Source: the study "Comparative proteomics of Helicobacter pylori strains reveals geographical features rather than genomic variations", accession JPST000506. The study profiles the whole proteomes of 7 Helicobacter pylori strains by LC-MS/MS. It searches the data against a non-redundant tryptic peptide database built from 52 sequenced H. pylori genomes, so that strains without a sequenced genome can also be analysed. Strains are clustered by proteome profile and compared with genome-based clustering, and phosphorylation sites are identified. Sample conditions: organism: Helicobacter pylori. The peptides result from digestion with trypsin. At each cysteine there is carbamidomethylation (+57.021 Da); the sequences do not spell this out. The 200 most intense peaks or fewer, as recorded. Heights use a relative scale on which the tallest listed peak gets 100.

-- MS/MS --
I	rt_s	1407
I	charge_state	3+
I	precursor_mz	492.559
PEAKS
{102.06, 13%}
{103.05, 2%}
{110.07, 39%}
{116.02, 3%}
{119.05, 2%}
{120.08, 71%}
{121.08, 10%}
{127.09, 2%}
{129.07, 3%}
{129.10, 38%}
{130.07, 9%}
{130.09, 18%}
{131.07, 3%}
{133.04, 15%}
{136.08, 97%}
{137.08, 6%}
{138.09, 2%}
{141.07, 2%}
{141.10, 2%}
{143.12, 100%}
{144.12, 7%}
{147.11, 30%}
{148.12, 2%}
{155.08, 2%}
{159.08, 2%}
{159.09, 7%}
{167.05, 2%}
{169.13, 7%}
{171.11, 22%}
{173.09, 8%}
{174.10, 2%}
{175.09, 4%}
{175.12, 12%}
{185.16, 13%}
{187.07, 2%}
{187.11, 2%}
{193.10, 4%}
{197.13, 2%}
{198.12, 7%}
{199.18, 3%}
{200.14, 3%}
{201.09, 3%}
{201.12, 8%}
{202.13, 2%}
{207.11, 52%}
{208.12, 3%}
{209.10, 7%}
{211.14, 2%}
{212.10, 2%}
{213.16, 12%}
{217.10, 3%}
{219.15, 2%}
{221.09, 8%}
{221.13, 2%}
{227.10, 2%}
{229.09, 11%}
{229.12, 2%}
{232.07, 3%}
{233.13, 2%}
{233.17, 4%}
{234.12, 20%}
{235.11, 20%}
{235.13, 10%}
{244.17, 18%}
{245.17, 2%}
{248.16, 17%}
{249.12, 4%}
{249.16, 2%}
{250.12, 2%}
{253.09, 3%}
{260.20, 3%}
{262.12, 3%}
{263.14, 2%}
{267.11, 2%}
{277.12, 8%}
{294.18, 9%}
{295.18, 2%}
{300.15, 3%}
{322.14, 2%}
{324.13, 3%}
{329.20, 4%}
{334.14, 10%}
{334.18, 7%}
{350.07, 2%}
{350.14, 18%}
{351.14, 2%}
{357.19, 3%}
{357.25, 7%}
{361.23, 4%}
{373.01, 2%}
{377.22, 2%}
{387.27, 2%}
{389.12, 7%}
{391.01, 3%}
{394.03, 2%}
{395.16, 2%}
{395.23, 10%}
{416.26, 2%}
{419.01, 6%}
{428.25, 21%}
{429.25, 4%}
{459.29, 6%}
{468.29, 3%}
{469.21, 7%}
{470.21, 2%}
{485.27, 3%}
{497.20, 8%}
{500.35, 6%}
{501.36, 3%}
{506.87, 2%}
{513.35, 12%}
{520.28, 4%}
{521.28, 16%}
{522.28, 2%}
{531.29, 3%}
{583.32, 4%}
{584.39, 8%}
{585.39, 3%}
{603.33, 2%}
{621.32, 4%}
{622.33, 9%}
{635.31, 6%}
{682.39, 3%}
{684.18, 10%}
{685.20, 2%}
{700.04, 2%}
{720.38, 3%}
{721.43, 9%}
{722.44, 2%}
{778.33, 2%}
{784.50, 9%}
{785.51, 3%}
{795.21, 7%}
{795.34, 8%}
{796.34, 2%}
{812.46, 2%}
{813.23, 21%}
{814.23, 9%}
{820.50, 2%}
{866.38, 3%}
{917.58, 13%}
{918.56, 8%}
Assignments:
- y1, 147.11
- y2, 244.17
- y4, 521.28
- y5, 635.31
- y6, 795.34
- y7, 866.38
- b2, 221.09
- b3, 350.14
- b4, 497.20
- y1-H2O, 129.10
- y1-NH3, 130.09
- y6-NH3, 778.33
- a2, 193.10
- a3, 322.14
- a4, 469.21
- int. GEF, 334.14
- int. CNN, 389.12
- immonium E, 102.06
- immonium F, 120.08
- immonium C(cam), 133.04
- immonium Y, 136.08
- immonium F isotope, 121.08
- immonium Y isotope, 137.08
- y1 isotope, 148.12
- y2 isotope, 245.17
- b3 isotope, 351.14
- a4 isotope, 470.21
- y4 isotope, 522.28
- y6 isotope, 796.34
Putative IDs:
1. YGEFIACNNYPK	high, 99%
Elemental formula: C67H94N16O20S
Calculated monoisotopic mass: 1474.6551 Da
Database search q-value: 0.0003
Protein: DNA topoisomerase 1 (topA, P55991)
Position in protein: 586-597
Organism: Helicobacter pylori
Observed mass: 1474.655 Da
Order not fixed by the main ion series: Y1-G2, N9-Y10